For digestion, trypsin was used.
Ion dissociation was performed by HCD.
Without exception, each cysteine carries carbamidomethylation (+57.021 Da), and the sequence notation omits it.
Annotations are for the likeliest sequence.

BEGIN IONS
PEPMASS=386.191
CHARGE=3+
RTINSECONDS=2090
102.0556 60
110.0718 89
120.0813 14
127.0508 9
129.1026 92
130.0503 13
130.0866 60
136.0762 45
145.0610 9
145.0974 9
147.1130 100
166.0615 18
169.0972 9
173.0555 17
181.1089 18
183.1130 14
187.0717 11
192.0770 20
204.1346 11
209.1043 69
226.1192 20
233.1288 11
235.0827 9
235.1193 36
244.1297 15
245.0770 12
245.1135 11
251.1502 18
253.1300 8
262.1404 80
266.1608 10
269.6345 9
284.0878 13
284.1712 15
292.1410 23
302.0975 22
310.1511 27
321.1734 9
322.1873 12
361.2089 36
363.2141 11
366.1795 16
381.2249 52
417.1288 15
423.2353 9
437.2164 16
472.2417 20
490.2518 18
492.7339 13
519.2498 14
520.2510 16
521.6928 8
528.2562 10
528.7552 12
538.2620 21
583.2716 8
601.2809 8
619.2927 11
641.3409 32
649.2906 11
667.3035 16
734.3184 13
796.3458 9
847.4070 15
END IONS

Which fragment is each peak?
  147.11 y1 +K
  262.14 y2 +N(deam)
  361.21 y3 +V
  181.11 y3++
  490.25 y4 +E
  619.29 y5 +E
  734.32 y6 +D
  847.41 y7 +L
  492.73 y8++ +H
  528.26 y9++ +A
  310.15 b3 +TAH
  423.24 b4 +L
  538.26 b5 +D
  269.63 b5++
  667.30 b6 +E
  796.35 b7 +E
  129.10 y1-H2O
  130.09 y1-NH3
  244.13 y2-H2O
  245.11 y2-NH3
  472.24 y4-H2O
  601.28 y5-H2O
  519.25 y9-H2O++
  292.14 b3-H2O
  520.25 b5-H2O
  649.29 b6-H2O
  145.10 a2
  209.10 int. AH
  245.08 int. DE
  251.15 int. HL
  322.19 int. AHL
  366.18 int. HLD
  437.22 int. AHLD
  102.06 immonium E
  110.07 immonium H
  528.76 y9++ isotope

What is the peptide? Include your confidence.
1. TAHLDEEVN(deam)K (prob. 99%)